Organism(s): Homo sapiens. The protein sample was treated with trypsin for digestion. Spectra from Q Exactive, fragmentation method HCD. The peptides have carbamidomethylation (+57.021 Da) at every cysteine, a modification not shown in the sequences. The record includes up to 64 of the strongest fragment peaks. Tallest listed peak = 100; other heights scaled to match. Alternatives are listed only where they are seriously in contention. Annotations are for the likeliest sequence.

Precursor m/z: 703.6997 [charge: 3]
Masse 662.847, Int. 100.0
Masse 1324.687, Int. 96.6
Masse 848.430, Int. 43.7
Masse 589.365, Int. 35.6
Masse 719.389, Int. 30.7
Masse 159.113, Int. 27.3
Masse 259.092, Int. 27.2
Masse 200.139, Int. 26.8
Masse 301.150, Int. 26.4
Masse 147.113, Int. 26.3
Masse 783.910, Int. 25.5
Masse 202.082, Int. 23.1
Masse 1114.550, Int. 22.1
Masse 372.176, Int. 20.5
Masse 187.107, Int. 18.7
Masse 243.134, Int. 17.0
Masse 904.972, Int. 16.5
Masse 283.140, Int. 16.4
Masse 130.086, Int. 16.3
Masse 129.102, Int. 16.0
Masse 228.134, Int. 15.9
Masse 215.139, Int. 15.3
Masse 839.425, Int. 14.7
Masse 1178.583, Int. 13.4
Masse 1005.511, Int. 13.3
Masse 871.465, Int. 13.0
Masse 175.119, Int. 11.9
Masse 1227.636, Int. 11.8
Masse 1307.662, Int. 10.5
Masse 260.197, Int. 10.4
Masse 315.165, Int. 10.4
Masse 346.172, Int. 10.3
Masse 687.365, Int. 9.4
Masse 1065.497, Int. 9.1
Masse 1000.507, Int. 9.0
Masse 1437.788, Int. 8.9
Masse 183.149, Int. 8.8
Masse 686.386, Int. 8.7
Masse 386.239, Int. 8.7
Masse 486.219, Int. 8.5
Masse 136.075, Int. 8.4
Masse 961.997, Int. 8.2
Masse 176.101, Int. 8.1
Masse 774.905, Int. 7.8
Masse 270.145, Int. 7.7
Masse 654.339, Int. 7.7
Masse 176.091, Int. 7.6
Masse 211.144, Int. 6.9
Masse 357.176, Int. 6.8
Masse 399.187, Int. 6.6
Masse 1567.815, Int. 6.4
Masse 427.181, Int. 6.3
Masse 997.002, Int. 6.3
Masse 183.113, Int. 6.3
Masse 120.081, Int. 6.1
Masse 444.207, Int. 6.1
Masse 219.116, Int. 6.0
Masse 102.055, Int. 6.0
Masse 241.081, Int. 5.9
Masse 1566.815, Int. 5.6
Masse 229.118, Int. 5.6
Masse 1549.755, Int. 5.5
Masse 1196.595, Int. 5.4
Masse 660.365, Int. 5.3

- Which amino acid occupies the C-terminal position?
  Residue: lysine (K).

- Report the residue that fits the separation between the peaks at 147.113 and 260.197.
  Spacing 113.084 -> leucine or isoleucine (L/I), residue mass 113.084.

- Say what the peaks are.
    102.055 Imm-E
  129.102 y1-H2O
  130.086 y1-NH3
  136.075 Imm-Y
  147.113 y1
  159.113 a2
  183.149 int LP-CO
  187.107 b2
  200.139 int NL-CO
  202.082 int SN
  211.144 int LP
  215.139 int LE-CO
  228.134 int NL
  241.081 int EE-H2O
  243.134 int LE
  259.092 int EE
  260.197 y2
  283.140 b3-H2O
  301.150 b3
  315.165 int SNL
  357.176 int NLE
  372.176 int LEE
  444.207 int SNLE
  486.219 int NLEE
  654.339 y10-NH3²⁺
  662.847 y10²⁺
  719.389 y11²⁺
  774.905 y12-H2O²⁺
  783.910 y12²⁺
  839.425 y13-H2O²⁺
  848.430 y13²⁺
  871.465 y6
  904.972 y14²⁺
  961.997 y15²⁺
  997.002 y16-NH3²⁺
  1000.507 y7
  1005.511 y16²⁺
  1114.550 y8
  1227.636 y9
  1307.662 y10-NH3
  1324.687 y10
  1566.815 y12
  1567.815 y12 M+1

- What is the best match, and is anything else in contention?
  - VSNLEELPLNEYREYIK	99%

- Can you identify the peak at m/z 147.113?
  Peak at m/z 147.113, assigned y1: the last residue (K), charge 1+.

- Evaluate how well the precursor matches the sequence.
  A theoretical m/z of 703.7003 puts the error at -0.8 ppm.